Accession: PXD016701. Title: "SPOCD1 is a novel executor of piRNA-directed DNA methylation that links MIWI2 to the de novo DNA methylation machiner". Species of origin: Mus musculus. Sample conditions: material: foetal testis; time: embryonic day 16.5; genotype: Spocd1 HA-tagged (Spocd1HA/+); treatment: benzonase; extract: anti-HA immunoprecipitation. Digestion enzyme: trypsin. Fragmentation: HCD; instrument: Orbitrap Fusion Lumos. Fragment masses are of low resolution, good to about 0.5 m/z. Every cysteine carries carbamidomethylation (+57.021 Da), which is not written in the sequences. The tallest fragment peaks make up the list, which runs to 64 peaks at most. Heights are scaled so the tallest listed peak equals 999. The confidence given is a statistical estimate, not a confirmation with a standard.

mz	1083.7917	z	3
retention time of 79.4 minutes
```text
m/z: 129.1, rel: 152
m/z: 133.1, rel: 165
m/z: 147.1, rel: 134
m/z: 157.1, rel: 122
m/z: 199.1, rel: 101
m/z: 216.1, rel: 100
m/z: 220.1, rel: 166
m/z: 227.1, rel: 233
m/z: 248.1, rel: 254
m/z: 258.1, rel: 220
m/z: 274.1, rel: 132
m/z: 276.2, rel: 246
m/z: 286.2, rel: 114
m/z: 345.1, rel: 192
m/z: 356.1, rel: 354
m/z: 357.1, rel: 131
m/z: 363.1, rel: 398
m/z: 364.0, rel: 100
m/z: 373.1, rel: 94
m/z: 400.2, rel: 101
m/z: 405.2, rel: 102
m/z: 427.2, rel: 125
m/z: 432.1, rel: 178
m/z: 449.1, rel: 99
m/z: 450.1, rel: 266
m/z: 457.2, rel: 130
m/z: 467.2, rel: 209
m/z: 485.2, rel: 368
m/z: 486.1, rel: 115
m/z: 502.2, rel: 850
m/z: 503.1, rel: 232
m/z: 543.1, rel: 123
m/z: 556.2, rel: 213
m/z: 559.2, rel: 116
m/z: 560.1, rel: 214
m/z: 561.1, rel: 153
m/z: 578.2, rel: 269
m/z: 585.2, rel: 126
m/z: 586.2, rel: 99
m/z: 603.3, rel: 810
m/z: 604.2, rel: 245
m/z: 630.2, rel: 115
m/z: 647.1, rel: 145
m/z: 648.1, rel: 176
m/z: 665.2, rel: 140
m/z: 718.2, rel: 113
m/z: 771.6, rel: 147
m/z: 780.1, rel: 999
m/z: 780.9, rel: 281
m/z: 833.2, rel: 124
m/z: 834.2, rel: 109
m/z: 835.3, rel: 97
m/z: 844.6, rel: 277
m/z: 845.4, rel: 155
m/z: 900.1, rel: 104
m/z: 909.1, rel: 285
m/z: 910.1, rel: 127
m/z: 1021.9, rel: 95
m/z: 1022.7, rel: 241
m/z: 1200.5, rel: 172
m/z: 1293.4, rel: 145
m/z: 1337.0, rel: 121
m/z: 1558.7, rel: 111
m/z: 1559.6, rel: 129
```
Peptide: CSDSQSWEGVAPEEEPCAENRLDTPEEK (confidence 0.99)
Mods: only the fixed ones
Calculated monoisotopic mass: 3248.3510 Da
Precursor error: +0.7 ppm
Explained intensity: 68%
Bonds covered: 16 of 27
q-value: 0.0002
Marked peaks:
780.1	y13²⁺
502.2	y4
603.3	y5
363.1	b3
485.2	y4-NH3
909.1	y15²⁺
844.6	y14²⁺
578.2	b5
450.1	b4
248.1	b2
276.2	y2
604.2	y5 13C
503.1	y4 13C
258.1	y2-H2O
560.1	b5-H2O
345.1	b3-H2O
432.1	b4-H2O
648.1	b6-NH3
1200.5	y21²⁺
220.1	a2
133.1	a1
129.1	y1-H2O
1293.4	y22²⁺
647.1	b6-H2O
665.2	b6
147.1	y1
1559.6	y13 13C
585.2	y5-H2O
833.2	b7-H2O
1337.0	y23²⁺
486.1	y4-NH3 13C
718.2	y6
1558.7	y13
405.2	y3
364.0	b3 13C
1021.9	y17²⁺